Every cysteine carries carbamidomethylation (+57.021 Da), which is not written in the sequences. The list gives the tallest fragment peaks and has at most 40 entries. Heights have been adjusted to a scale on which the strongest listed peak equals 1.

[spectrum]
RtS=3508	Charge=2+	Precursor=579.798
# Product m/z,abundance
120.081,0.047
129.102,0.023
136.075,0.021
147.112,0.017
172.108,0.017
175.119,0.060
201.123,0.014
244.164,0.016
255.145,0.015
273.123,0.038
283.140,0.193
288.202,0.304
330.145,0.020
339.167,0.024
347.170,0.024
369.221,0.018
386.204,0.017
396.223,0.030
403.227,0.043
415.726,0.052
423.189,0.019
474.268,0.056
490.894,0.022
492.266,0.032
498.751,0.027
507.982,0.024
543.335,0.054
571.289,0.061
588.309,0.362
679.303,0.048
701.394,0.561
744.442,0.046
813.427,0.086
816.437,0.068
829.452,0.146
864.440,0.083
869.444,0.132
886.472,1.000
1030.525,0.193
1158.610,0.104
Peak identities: 175.119 y1+ +R, 288.202 y2+ +L, 403.227 y3+ +D, 474.268 y4+ +A, 588.309 y5+ +N, 701.394 y6+ +L, 829.452 y7+ +Q, 886.472 y8+ +G, 492.266 y9++ +P, 273.123 b2+ +(+27.99)-FP, 330.145 b3+ +G, 571.289 b5+ +QL, 386.204 y3-NH3+, 869.444 y8-NH3+, 283.140 int(PGQ), 396.223 int(PGQL), 120.081 imm F
Sequence: (+27.99)-FPGQLNADLR
Posterior probability: 0.85
Close rivals: other, probability 0.15
Molecular formula: C51H79N15O16
Calculated mass: 1157.5829 Da
Matched intensity: 75%
Cleavages seen: 9 of 9
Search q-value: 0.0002
From protein: Tubulin beta-1/beta-2 chain (TUBB1, P04690)
Organism: Chlamydomonas reinhardtii

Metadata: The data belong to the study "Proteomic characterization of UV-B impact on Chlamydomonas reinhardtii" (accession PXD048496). The specimen is from Chlamydomonas reinhardtii. Sample details: material: cells, membrane-enriched pellet; treatment: control (UV-B blocked); time: 16 h; medium: High Salt Medium. The proteins were cleaved with trypsin. Acquisition instrument: Q Exactive HF.